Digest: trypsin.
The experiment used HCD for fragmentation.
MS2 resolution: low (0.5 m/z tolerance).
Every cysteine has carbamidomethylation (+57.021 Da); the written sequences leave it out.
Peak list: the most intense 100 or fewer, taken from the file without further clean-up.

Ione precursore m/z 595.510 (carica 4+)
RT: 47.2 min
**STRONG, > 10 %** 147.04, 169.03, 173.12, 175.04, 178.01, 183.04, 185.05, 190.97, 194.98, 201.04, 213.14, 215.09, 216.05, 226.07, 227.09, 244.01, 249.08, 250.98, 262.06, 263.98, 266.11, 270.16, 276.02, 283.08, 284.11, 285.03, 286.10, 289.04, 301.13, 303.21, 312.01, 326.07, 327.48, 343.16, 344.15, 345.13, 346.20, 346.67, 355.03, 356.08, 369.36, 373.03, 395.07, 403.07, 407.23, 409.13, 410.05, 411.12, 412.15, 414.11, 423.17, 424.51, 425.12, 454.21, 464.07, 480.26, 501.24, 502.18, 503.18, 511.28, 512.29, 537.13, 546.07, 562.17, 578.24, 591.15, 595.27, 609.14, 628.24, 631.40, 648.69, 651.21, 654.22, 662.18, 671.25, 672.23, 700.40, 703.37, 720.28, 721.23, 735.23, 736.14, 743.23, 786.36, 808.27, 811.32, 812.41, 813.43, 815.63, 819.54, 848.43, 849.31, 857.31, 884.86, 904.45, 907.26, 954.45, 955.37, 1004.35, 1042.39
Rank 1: DGQVTCFVETCQPADCPAPAR
Confidence: 99%
Mods: only the fixed ones
Elemental formula: C97H151N29O35S3
Cleavages seen: 11 of 20
Precursor neutral mass: 2378.011 Da
Order not shown by the fragments: D1-G2, V4-T5, C6-F7, V8-Q12, P17-A18, P19-A20
Assignments:
175.04  y_1+
343.16  y_3+
511.28  y_5+
671.25  y_6+
786.36  y_7+
857.31  y_8+
954.45  y_9+
173.12  b_2+
301.13  b_3+
501.24  b_5+
808.27  b_7+
283.08  b_3-H2O+
284.11  b_3-NH3+
512.29  y_5+ 13C